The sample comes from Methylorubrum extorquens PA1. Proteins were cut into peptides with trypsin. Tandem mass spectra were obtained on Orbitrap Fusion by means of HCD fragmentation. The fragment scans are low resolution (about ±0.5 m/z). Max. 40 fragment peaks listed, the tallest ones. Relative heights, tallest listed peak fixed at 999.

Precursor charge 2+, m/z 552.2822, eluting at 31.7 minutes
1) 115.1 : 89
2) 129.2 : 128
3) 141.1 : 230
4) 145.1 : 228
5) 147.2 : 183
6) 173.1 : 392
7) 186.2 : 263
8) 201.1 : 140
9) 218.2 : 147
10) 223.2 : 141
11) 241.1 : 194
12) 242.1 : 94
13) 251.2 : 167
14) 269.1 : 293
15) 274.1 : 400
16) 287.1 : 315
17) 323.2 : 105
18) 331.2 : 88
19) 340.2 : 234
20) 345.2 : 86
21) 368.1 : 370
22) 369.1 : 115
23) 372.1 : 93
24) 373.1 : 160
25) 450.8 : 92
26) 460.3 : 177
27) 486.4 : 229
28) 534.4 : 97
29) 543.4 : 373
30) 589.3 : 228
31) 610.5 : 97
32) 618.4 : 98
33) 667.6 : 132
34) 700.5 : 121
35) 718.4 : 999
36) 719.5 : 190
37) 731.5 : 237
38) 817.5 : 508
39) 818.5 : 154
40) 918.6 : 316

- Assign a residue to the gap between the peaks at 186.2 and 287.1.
  The residue mass of threonine (T) is 101.0, which matches the gap of 100.9.

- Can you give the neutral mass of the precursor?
  1102.550 Da, found by subtracting 1.00728 from the m/z and multiplying the difference by 2.

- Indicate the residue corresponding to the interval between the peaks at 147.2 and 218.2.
  Spacing 71.0 -> alanine (A), residue mass 71.0.

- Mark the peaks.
  - y1 +K, 147.2
- y2 +A, 218.2
- y3 +L, 331.2
- y4 +E, 460.3
- y5 +E, 589.3
- y6 +E, 718.4
- y7 +V, 817.5
- y8 +T, 918.6
- b2 +GG, 115.1
- b3 +A, 186.2
- b4 +T, 287.1
- y1-H2O, 129.2
- y2-NH3, 201.1
- b4-H2O, 269.1
- b5-H2O, 368.1
- parent-H2O++, 543.4
- b5-H2O 13C, 369.1
- y6 13C, 719.5
- y7 13C, 818.5

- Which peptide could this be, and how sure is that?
  * GGATVEEELAK: 99%

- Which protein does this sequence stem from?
  MxaD family protein (TK0001_4135, A0A2N9ATS0), residues 90 to 100; number of other genes with the same peptide: 2.

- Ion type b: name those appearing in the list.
  b2, b3 and b4.

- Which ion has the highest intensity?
  Peak m/z 718.4 -> y6: the last 6 residues (EEELAK), charge 1+.